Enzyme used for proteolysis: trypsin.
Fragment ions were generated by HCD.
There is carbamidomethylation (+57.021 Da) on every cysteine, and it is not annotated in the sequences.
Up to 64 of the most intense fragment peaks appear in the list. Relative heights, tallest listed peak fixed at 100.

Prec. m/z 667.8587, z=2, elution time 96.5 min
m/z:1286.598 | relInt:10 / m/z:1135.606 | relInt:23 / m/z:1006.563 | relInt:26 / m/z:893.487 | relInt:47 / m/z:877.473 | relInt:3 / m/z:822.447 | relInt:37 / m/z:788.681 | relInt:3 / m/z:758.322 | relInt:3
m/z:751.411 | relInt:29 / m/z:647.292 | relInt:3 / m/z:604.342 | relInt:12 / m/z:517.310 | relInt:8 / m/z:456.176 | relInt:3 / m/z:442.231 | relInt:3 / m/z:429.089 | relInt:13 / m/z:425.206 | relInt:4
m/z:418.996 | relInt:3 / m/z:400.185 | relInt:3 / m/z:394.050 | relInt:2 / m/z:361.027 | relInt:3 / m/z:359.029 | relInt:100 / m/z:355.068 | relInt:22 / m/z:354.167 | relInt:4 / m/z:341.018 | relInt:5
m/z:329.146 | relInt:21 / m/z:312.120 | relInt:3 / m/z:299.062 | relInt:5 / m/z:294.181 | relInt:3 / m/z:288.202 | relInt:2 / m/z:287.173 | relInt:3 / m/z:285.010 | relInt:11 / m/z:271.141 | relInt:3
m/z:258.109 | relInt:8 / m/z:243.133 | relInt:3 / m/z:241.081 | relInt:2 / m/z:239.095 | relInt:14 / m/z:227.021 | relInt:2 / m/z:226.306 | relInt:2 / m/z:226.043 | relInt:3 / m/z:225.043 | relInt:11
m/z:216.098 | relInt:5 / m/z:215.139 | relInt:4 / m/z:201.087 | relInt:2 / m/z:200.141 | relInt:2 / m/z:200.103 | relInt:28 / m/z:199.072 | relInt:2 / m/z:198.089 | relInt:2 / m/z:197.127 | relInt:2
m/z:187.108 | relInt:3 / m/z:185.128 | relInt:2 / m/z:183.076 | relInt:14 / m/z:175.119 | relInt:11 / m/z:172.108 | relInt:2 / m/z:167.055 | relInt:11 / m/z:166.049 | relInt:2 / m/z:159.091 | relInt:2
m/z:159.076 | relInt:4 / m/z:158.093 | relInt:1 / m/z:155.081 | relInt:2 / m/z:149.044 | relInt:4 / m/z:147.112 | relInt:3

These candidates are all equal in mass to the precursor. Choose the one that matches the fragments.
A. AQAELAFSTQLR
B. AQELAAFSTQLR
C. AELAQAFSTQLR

AQELAAFSTQLR, listed as B. Ion matches (b and y): 10 for A, 12 for B and 7 for C.

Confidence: secure
Peak assignments: y1-NH3+ 158.093; a2+ 172.108; y1+ 175.119; b2-NH3+ 183.076; int(LA) 185.128; b2+ 200.103; int(EL-CO) 215.139; int(EL) 243.133; int(QE) 258.109; y2+ 288.202; b3-NH3+ 312.120; b3+ 329.146; b4-NH3+ 425.206; b4+ 442.231; y4+ 517.310; y5+ 604.342; y6+ 751.411; y7+ 822.447; y8+ 893.487; y9+ 1006.563; y10+ 1135.606